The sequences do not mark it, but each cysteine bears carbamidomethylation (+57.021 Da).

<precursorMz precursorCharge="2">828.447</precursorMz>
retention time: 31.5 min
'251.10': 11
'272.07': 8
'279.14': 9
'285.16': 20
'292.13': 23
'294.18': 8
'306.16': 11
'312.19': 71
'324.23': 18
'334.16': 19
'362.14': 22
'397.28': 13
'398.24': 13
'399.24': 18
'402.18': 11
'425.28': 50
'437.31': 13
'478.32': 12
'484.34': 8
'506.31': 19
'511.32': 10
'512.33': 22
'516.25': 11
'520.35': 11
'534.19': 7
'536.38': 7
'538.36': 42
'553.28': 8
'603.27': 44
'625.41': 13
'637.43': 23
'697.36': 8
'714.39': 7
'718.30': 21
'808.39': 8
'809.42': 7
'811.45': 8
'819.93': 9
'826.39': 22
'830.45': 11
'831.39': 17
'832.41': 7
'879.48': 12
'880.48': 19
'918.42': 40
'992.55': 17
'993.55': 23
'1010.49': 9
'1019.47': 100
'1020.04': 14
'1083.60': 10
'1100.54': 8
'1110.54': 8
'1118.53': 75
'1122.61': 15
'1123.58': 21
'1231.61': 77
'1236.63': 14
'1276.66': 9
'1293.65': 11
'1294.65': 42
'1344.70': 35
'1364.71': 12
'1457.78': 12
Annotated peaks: 516.25 [y4], 603.27 [y5 +S], 718.30 [y6 +D], 831.39 [y7 +L], 918.42 [y8 +S], 1019.47 [y9 +T], 1118.53 [y10 +V], 1231.61 [y11 +L], 1344.70 [y12 +I], 1457.78 [y13 +I], 312.19 [b3 +TPI], 425.28 [b4 +I], 538.36 [b5 +L], 637.43 [b6 +V], 294.18 [b3-H2O], 520.35 [b5-H2O], 397.28 [a4], 819.93 [prec-NH3++], 324.23 [PII internal], 437.31 [PIIL internal], 536.38 [PIILV internal]
Assignment: TPIILVTSLDSPEDR
Match probability: 0.99
Modifications: none | Matched intensity: 54% | Bond coverage: 10 of 14 | Protein match: histidine kinase (cheA4, Q1D8X0) | Protein positions: 801-815 | Observed mass: 1654.879 Da

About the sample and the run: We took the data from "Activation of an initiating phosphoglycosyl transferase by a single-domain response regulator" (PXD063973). Source species: Myxococcus xanthus DK 1622. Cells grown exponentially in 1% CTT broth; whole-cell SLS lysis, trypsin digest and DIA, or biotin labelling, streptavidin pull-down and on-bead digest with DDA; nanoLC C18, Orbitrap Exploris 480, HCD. Conditions of this sample: strain: DK1622 background; material: cells. Proteolysis was carried out with trypsin. Data were collected with HCD fragmentation on Orbitrap Exploris 480.